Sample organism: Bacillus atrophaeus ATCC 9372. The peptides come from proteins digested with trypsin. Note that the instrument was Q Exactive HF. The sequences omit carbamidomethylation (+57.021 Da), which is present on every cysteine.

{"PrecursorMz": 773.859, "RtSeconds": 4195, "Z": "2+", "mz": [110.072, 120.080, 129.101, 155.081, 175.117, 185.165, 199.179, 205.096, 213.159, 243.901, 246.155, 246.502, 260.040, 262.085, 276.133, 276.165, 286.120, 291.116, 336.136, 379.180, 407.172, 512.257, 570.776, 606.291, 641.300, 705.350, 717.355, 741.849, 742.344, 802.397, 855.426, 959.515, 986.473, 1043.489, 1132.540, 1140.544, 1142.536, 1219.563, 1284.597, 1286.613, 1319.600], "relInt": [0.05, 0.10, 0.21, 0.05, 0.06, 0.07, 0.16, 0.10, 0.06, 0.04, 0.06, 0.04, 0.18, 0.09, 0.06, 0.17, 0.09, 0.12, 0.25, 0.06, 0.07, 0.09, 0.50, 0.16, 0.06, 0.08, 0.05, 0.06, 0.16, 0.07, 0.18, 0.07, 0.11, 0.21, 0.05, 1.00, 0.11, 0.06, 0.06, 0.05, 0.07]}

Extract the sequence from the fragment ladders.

Taking the precursor at m/z 773.859 with its charge of 2+, we get a neutral mass of 1545.703 Da.

y series, read from the C-terminus, beginning at water plus a proton (19.018):
y1 175.117: +156.099 = R
y2 246.155: +71.038 = A
y4 512.257: +266.102 = a gap, perhaps E + H
y5 641.300: +129.043 = E
y6 742.344: +101.044 = T
y7 855.426: +113.082 = L/I
y8 986.473: +131.047 = M
y9 1043.489: +57.016 = G
y10 1140.544: +97.055 = P
From the last y ion up to MH+: 406.17 = a gap, left open

Here is the b series, read from the N-terminus and starting from a proton (1.007):
b2 205.096: +204.089 = a gap, perhaps F + G
b3 336.136: +131.040 = M
b4 407.172: +71.036 = A

The steps fix (204.089 Da)MAPGMLTE(266.102 Da)AR, where a mass stands for residues that they leave open. Each L may be isoleucine.

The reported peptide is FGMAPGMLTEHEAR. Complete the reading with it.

FG weighs 204.090, for the gap of 204.089.
HE weighs 266.102, for the gap of 266.102.
The whole peptide comes to 1545.707 Da, against 1545.703 measured.

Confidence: high
Assigned peaks:
1140.544 → y(10)
570.776 → y(10)^2
336.136 → b(3)
1043.489 → y(9)
855.426 → y(7)
742.344 → y(6)
606.291 → y(11)^2
986.473 → y(8)
205.096 → b(2)
120.080 → immonium F
286.120 → int PGM
512.257 → y(4)
407.172 → b(4)
641.300 → y(5)
246.155 → y(2)
379.180 → a(4)
175.117 → y(1)
110.072 → immonium H
155.081 → int PG